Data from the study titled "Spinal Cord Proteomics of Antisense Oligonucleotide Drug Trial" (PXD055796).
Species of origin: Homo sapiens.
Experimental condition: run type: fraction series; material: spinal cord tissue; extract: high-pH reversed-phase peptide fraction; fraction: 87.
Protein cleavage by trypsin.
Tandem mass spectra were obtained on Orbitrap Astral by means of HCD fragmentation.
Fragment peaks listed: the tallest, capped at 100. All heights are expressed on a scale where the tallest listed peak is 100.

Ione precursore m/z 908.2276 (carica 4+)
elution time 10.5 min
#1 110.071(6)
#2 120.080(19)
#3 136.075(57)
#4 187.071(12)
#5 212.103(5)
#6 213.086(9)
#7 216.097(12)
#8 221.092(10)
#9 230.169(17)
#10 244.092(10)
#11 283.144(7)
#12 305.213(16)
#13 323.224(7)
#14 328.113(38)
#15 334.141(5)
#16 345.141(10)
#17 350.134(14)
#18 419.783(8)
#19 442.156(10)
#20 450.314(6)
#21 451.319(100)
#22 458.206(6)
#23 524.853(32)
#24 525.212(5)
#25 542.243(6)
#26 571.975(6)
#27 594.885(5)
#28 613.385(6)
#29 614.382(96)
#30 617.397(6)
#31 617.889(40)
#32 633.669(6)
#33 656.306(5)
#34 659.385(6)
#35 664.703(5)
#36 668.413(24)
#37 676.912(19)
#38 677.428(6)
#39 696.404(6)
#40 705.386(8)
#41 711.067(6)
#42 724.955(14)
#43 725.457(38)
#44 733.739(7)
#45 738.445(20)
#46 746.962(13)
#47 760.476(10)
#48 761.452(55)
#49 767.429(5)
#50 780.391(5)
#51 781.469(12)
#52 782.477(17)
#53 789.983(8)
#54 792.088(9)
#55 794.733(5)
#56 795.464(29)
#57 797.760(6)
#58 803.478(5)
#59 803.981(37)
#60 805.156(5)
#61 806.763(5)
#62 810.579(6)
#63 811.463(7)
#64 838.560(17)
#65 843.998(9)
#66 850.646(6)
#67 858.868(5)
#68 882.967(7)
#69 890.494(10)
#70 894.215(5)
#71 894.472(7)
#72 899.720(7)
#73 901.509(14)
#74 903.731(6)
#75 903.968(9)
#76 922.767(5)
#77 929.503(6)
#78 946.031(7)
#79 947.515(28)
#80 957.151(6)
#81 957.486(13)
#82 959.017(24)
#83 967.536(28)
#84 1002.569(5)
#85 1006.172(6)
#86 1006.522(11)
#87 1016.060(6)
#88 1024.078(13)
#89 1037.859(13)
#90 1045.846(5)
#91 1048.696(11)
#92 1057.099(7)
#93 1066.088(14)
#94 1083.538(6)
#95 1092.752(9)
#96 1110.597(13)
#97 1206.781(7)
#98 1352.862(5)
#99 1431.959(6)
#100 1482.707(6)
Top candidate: (tmtpro)-TK(tmtpro)PIWTR(cit)NPDDITNEEYGEFYK(tmtpro) 0.85; or (tmtpro)-TK(tmtpro)PIWTRN(deam)PDDITNEEYGEFYK(tmtpro) 0.05
Mods: a TMTpro tag on the N-terminus, a TMTpro tag on K2, citrullination on R7 and a TMTpro tag on K22
Monoisotopic mass: 3628.8871 Da
Share of listed intensity explained: 69%
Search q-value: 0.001
Protein: Heat shock protein HSP 90-alpha (HSP90AA1, P07900)
Position in protein: 293-314
Organism: Homo sapiens
Measured neutral mass: 3628.881 Da
Stretches of unproven order: T1-K2, P3-I4, P9-D11, N14-E15
Labelled peaks for the leading candidate:
451.32  y1 +K(tmtpro)
614.38  y2 +Y
761.45  y3 +F
890.49  y4 +E
947.52  y5 +G
1110.60  y6 +Y
1482.71  y9 +NEE
838.56  b2 +(tmtpro)-TK(tmtpro)
419.78  b2^2
1048.70  b4 +PI
524.85  b4^2
617.89  b5^2 +W
668.41  b6^2 +T
746.96  b7^2 +R(cit)
803.98  b8^2 +N
967.54  b11^2 +PDD
1024.08  b12^2 +I
797.76  b15^3 +TNE
957.15  b19^3
1006.17  b20^3 +F
929.50  y5-H2O
738.45  b7-NH3^2
795.46  b8-NH3^2
844.00  b9-NH3^2
901.51  b10-NH3^2
959.02  b11-NH3^2
1066.09  b13-NH3^2
810.58  a2
903.73  precursor-H2O^4
903.97  precursor-NH3^4
187.07  int. GE
212.10  int. NP
213.09  int. PD
216.10  int. TN
221.09  int. YG
244.09  int. NE
328.11  int. PDD
334.14  int. GEF
345.14  int. TNE
350.13  int. EYG
442.16  int. NPDD
542.24  int. PDDIT
120.08  imm(F)
136.08  imm(Y)
305.21  intact tag
957.49  b19^3 iso1